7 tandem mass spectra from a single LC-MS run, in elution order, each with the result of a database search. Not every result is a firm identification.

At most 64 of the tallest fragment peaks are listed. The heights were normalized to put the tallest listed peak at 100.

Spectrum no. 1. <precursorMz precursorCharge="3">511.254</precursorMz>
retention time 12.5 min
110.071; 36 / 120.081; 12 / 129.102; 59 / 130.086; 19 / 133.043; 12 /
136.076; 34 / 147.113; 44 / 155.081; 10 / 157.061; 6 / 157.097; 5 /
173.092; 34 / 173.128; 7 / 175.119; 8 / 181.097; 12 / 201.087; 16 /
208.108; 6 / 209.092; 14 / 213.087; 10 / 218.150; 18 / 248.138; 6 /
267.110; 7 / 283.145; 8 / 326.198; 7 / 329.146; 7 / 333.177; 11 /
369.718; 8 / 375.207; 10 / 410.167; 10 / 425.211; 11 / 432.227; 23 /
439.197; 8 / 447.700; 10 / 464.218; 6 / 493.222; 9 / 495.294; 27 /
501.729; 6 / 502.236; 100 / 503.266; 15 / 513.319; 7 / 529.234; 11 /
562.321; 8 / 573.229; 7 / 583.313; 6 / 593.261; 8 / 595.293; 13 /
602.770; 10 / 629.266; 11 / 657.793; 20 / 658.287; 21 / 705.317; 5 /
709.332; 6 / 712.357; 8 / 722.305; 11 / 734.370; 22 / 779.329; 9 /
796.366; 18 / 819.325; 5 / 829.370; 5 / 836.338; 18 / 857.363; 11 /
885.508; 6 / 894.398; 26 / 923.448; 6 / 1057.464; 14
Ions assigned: y_1+ +K = 147.113; y_2+ +A = 218.150; y_3+ +N(deam) = 333.177; y_4+ +M = 464.218; y_5+ +E = 593.261; y_6+ +E = 722.305; y_7+ +N = 836.338; y_1-H2O+ = 129.102; y_1-NH3+ = 130.086; y_7-NH3+ = 819.325; y_7-NH3++ = 410.167; b_5-NH3+ = 495.294
Assignment: KVLGNPSNEEMN(deam)AK
Chance of being right: 0.99
Calculated monoisotopic mass: 1530.7348 Da

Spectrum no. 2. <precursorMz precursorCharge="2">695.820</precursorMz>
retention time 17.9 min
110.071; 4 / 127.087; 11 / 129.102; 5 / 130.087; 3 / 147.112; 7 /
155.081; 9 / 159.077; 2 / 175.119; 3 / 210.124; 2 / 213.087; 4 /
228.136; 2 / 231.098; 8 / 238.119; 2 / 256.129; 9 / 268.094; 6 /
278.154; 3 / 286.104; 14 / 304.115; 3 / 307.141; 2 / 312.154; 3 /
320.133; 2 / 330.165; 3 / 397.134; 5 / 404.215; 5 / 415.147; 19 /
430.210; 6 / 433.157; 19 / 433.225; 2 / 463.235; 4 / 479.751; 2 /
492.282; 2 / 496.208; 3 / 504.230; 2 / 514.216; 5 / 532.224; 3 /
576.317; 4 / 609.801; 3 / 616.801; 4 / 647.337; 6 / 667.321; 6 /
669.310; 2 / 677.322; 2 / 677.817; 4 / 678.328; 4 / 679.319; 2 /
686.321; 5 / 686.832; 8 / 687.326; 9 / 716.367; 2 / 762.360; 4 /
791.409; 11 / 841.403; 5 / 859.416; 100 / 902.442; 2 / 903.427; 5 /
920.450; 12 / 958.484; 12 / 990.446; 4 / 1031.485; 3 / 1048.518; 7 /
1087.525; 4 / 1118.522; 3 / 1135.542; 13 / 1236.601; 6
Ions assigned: y_1+ +K = 147.112; y_4+ +SGP(ox) = 404.215; y_7+ +GSV = 647.337; y_8+ +D = 762.360; y_9+ +P = 859.416; y_9++ = 430.210; y_10+ +V = 958.484; y_10++ = 479.751; y_11+ +E = 1087.525; b_3+ +DST = 304.115; b_4+ +E = 433.157; b_5+ +V = 532.224; y_1-H2O+ = 129.102; y_1-NH3+ = 130.087; y_9-H2O+ = 841.403; b_3-H2O+ = 286.104; b_4-H2O+ = 415.147; b_5-H2O+ = 514.216; a_5+ = 504.230; internal PD = 213.087; internal TE = 231.098; internal VPD = 312.154; internal TEV = 330.165
Assignment: DSTEVPDGSVSGP(ox)K
Chance of being right: 0.70

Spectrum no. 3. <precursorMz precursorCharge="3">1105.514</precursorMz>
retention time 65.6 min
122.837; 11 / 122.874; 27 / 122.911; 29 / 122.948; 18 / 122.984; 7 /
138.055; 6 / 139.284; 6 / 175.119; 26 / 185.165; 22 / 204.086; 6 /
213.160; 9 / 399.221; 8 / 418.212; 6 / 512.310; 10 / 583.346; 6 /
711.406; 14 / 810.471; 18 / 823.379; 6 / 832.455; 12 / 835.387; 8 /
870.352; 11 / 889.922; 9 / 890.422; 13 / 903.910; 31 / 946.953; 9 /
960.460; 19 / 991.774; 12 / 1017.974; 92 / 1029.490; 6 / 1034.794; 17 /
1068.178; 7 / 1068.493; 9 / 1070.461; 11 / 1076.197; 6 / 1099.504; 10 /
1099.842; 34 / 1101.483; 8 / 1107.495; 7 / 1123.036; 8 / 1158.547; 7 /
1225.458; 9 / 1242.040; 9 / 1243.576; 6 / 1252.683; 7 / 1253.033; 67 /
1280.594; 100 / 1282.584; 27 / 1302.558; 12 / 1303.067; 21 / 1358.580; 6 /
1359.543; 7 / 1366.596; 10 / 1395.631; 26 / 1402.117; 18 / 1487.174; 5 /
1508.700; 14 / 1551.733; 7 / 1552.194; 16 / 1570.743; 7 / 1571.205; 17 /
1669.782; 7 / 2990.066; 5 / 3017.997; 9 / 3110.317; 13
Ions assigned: y_1+ +R = 175.119; y_3+ +QD = 418.212; y_6+ +YC(cam)E = 870.352; y_8+ +SI = 1070.461; y_10+ +PL = 1280.594; y_11+ +D = 1395.631; y_12+ +L = 1508.700; y_13++ +H = 823.379; y_20++ = 1253.033; y_21++ +V = 1302.558; y_22++ +Q = 1366.596; y_23++ +A = 1402.117; y_25++ +GL = 1487.174; y_26+++ +E = 1034.794; b_2+ +LV = 213.160; b_4+ +EG = 399.221; b_5+ +L = 512.310; b_6+ +A = 583.346; b_7+ +Q = 711.406; b_8+ +V = 810.471; b_15+ = 1669.782; b_15++ = 835.387; b_16++ +H = 903.910; b_17++ +L = 960.460; b_18++ +D = 1017.974; b_20++ +PL = 1123.036; a_2+ = 185.165; p-H2O+++ = 1099.504; p-NH3+++ = 1099.842; y_21++ isotope = 1303.067
Assignment: LVEGLAQVPQGHC(cam)EEHLDPLSIYC(cam)EQDR plus a sodium ion in place of a proton (+21.982 Da), site not determined
Chance of being right: 0.90

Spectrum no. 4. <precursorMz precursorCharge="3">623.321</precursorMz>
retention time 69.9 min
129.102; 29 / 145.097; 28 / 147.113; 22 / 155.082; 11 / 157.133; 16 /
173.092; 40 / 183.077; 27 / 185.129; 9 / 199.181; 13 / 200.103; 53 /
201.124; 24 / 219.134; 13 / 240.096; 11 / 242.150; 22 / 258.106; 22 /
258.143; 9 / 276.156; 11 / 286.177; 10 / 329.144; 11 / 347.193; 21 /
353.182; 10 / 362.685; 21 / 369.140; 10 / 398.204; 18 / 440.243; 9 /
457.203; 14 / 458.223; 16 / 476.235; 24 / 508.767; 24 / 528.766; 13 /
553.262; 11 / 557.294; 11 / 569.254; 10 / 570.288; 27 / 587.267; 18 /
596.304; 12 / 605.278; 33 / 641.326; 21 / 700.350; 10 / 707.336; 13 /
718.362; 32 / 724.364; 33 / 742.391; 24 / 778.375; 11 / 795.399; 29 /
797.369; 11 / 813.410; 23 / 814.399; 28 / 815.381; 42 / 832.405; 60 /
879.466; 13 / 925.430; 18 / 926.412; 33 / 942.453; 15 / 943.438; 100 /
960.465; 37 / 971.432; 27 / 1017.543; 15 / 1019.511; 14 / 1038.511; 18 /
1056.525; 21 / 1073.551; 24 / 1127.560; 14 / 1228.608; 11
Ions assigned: y_1+ +K = 147.113; y_2+ +E = 276.156; y_3+ +A = 347.193; y_4+ +E = 476.235; y_5+ +E = 605.278; y_6+ +L = 718.362; y_7+ +N = 832.405; y_8+ +Q = 960.465; y_9+ +L = 1073.551; b_2+ +AQ = 200.103; b_3+ +E = 329.144; b_4+ +Q = 457.203; b_5+ +L = 570.288; b_6+ +A = 641.326; b_7+ +T(-h2o) = 724.364; b_8+ +A = 795.399; y_1-H2O+ = 129.102; y_2-H2O+ = 258.143; y_4-H2O+ = 458.223; y_5-H2O+ = 587.267; y_6-H2O+ = 700.350; y_7-H2O+ = 814.399; y_7-NH3+ = 815.381; y_8-H2O+ = 942.453; y_8-NH3+ = 943.438; y_9-NH3+ = 1056.525; y_9-NH3++ = 528.766; y_10-NH3+ = 1127.560; b_2-NH3+ = 183.077; b_5-NH3+ = 553.262; b_7-NH3+ = 707.336; b_8-NH3+ = 778.375; b_10-NH3+ = 1019.511; internal AT(-h2o) = 155.082; internal LA-CO = 157.133; internal LA = 185.129; internal QE-H2O = 240.096; internal QL = 242.150; internal QE = 258.106
Assignment: AQEQLAT(-h2o)ALQNLEEAEK
Chance of being right: 0.90
Calculated monoisotopic mass: 1866.9323 Da

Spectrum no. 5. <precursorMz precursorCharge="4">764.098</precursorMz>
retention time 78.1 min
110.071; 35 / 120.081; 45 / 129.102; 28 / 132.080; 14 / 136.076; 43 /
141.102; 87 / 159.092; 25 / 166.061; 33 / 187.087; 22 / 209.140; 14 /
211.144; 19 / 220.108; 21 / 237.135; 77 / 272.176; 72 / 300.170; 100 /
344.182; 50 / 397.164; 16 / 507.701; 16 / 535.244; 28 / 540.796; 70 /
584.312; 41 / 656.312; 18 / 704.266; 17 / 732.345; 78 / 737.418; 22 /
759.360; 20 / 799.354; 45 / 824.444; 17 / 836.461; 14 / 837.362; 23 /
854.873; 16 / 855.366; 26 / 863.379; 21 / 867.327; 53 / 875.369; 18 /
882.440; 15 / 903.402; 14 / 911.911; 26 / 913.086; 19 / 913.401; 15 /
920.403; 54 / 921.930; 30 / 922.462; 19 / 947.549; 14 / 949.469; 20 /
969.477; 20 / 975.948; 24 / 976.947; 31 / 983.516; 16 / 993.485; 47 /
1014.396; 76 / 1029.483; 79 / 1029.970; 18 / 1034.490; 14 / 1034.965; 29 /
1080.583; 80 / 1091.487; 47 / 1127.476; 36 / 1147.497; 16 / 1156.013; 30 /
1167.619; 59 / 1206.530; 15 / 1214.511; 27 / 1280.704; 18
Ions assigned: y_4+ = 535.244; y_7+ +PLH = 882.440; y_8+ +S = 969.477; y_14++ = 799.354; y_15++ +Q = 863.379; y_16++ +N = 920.403; y_17++ +L = 976.947; y_19++ +ND = 1091.487; y_20++ +E = 1156.013; y_21++ +T = 1206.530; b_2+ +LW = 300.170; y_15-NH3++ = 854.873; y_20-NH3++ = 1147.497; a_2+ = 272.176; immonium H = 110.071; immonium F = 120.081; immonium W = 159.092
Assignment: LWLDNTENDLNQGDDHGFSPLHWACR
Chance of being right: 0.90
Calculated monoisotopic mass: 3052.3522 Da

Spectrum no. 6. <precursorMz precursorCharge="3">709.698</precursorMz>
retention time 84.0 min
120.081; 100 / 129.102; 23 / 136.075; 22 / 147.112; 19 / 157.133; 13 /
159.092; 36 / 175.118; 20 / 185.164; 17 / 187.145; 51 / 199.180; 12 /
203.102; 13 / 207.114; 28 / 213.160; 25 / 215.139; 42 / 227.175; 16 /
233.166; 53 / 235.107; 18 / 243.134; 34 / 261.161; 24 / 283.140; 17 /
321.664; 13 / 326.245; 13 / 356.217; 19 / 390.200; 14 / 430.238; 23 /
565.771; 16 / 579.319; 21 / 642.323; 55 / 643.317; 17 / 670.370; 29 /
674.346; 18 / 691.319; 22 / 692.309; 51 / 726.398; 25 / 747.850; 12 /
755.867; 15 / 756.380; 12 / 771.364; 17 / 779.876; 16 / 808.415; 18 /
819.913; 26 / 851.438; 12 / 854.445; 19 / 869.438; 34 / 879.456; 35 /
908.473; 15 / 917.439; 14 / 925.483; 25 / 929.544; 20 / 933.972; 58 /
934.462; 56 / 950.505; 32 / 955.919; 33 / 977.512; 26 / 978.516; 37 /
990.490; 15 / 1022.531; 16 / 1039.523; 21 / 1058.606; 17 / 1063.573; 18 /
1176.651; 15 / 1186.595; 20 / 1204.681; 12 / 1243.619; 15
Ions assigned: none made
Assignment: none found

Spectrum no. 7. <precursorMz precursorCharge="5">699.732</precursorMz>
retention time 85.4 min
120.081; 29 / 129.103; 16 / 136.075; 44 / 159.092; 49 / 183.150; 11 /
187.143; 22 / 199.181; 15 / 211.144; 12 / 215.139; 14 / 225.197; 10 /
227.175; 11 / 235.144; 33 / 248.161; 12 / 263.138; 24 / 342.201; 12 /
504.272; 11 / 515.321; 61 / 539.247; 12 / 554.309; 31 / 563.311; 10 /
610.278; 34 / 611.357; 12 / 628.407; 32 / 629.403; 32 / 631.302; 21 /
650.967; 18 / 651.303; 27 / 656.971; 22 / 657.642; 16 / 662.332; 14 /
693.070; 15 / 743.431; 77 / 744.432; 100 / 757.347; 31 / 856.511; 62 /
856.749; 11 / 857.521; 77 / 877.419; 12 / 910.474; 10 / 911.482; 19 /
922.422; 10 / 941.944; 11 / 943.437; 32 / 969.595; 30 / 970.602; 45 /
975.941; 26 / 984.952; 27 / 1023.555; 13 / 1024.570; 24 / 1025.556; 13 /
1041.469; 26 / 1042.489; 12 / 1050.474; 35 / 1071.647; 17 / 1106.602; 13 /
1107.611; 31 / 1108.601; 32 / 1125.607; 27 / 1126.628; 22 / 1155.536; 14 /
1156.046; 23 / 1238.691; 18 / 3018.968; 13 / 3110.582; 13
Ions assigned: y_4+ = 539.247; y_5+ +A = 610.278; y_6+ +F = 757.347; y_7+ +W = 943.437; b_17++ = 984.952; b_17+++ = 656.971; b_18++ +M = 1050.474; b_20++ +PL = 1155.536; y_1-H2O+ = 129.103; b_17-H2O++ = 975.941; b_18-H2O++ = 1041.469; immonium F = 120.081; immonium Y = 136.075; immonium W = 159.092; b_20++ isotope = 1156.046
Assignment: SHFTDKETGQEHELIESMPLLEWFAN(deam)NYK
Chance of being right: 0.40
Alternative assignments: SHFTDKETGQEHELIESMPLLEWFANN(deam)YK (confidence 0.25)
Positional isomers that this scan does not fully resolve.

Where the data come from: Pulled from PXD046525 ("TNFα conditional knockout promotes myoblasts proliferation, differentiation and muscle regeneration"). Sample organism: Mus musculus. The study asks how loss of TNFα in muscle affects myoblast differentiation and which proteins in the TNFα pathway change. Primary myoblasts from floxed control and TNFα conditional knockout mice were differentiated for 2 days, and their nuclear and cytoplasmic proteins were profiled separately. Sample conditions: material: primary myoblasts; genotype: floxed control (Tnf flox); time: 2 days differentiation; extract: nuclear protein fraction. The sample was digested using trypsin. Instrument used: Orbitrap Exploris 480. Fragmentation used: HCD.